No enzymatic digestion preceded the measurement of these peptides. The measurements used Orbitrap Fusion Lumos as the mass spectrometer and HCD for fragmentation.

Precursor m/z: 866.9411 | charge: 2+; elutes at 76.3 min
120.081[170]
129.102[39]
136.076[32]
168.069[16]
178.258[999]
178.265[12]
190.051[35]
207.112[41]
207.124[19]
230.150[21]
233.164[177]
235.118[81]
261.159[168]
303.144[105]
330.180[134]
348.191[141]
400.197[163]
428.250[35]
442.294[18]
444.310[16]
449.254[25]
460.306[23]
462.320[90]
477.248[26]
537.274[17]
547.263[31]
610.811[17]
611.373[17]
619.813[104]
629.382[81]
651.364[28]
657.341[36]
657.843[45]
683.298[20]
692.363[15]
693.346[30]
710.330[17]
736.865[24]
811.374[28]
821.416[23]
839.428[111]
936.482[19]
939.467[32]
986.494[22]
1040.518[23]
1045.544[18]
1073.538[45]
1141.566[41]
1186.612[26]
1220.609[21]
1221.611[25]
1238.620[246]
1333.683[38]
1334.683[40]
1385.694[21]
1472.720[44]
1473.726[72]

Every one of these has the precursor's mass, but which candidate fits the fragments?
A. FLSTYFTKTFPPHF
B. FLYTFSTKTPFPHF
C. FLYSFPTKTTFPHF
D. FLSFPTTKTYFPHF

It is D, FLSFPTTKTYFPHF. b and y ions that find a matching peak: 9 for A, 8 for B, 8 for C and 18 for D.

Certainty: firm, 99%
Explained peaks: {"120.081": "imm. F", "136.076": "imm. Y", "207.124": "int PH-CO", "230.150": "int TK", "233.164": "a2", "235.118": "int PH", "261.159": "b2", "303.144": "y2", "330.180": "b3-H2O", "348.191": "b3", "400.197": "y3", "428.250": "int PTTK", "477.248": "b4-H2O", "547.263": "y4", "610.811": "y10-H2O²⁺", "619.813": "y10²⁺", "692.363": "int PTTKTY", "693.346": "y11²⁺", "710.330": "y5", "736.865": "y12²⁺", "811.374": "y6", "939.467": "y7", "1040.518": "y8", "1141.566": "y9", "1186.612": "b10", "1220.609": "y10-H2O", "1221.611": "y10-H2O+i", "1238.620": "y10", "1333.683": "b11", "1334.683": "b11+i", "1385.694": "y11", "1472.720": "y12", "1473.726": "y12+i"}